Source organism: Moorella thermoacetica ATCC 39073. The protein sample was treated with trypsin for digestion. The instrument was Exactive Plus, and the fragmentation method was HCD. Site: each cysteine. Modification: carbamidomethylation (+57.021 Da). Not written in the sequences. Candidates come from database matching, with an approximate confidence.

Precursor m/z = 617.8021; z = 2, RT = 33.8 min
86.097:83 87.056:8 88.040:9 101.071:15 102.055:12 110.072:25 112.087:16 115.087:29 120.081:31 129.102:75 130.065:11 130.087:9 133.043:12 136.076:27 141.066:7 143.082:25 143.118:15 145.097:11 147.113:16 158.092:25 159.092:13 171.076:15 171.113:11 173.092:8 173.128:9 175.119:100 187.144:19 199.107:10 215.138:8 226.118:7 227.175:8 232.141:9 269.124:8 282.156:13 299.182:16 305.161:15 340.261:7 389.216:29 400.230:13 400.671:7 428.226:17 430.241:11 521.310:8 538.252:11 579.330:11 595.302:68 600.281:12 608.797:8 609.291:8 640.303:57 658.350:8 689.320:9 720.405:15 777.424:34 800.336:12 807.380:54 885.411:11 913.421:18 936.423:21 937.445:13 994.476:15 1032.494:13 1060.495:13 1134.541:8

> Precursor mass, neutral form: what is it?
From (m/z − 1.00728) × 2 we get 1233.590 Da.

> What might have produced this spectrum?
AAREPDCLFR, probability 0.99

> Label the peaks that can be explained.
86.097 imm. L/I, 88.040 imm. D, 102.055 imm. E, 112.087 imm. R-NH3, 115.087 a(2), 120.081 imm. F, 133.043 imm. C(cam), 143.082 b(2), 158.092 y(1)-NH3, 175.119 y(1), 282.156 b(3)-NH3, 299.182 b(3), 305.161 y(2)-NH3, 400.230 a(4), 400.671 b(7)²⁺, 428.226 b(4), 538.252 y(8)-NH3²⁺, 595.302 y(4), 608.797 prec-H2O²⁺, 609.291 prec-NH3²⁺, 640.303 b(6), 800.336 b(7), 807.380 y(6), 913.421 b(8), 936.423 y(7), 1032.494 a(9), 1060.495 b(9)

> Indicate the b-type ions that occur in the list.
b2, b3, b4, b6, b7, b8 and b9.

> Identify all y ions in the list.
y1, y4, y6 and y7.

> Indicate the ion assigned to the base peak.
The m/z 175.119 peak is y(1), meaning the last residue (R), charge 1+.